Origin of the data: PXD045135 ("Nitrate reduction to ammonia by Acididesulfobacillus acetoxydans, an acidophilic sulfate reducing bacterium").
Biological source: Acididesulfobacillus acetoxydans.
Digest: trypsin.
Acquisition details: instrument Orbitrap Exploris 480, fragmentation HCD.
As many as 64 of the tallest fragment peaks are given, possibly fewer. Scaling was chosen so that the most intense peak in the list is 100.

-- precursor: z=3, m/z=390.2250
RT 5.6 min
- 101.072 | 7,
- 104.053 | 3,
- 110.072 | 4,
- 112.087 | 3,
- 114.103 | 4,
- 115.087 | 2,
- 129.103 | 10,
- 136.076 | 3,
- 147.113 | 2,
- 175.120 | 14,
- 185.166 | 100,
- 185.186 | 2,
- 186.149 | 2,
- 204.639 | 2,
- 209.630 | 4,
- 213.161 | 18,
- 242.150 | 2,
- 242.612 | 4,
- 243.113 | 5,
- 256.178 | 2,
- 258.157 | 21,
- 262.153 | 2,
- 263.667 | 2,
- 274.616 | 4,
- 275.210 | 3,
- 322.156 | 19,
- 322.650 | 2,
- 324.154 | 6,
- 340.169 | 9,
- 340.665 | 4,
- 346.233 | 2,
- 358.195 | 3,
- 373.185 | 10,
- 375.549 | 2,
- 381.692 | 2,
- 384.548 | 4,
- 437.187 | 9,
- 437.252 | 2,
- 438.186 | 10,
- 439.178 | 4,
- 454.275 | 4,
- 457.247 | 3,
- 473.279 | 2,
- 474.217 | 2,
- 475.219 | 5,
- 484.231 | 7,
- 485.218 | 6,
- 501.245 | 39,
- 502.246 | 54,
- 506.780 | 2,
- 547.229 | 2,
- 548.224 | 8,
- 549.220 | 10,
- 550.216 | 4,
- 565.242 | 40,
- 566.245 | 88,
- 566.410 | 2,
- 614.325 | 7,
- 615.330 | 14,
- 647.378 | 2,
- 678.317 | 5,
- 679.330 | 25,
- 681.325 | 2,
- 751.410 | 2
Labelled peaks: {"y1 +R": 175.120, "y3 2+ +SR": 209.630, "y6 2+ +PAE": 358.195, "y8 2+ +PT": 457.247, "y9 2+ +V": 506.780, "b2 +RV": 256.178, "b4 +PT": 454.275, "b7 +PAE": 751.410, "b4-NH3": 437.252, "p-NH3 3+": 384.548, "imm. R-NH3": 112.087}
Best hit: RVPTPAESRR, fairly confident
Monoisotopic mass: 1167.6473 Da | Precursor mass error: +5.1 ppm | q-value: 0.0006 | Protein's organism: Acididesulfobacillus acetoxydans | Measured neutral mass: 1167.653 Da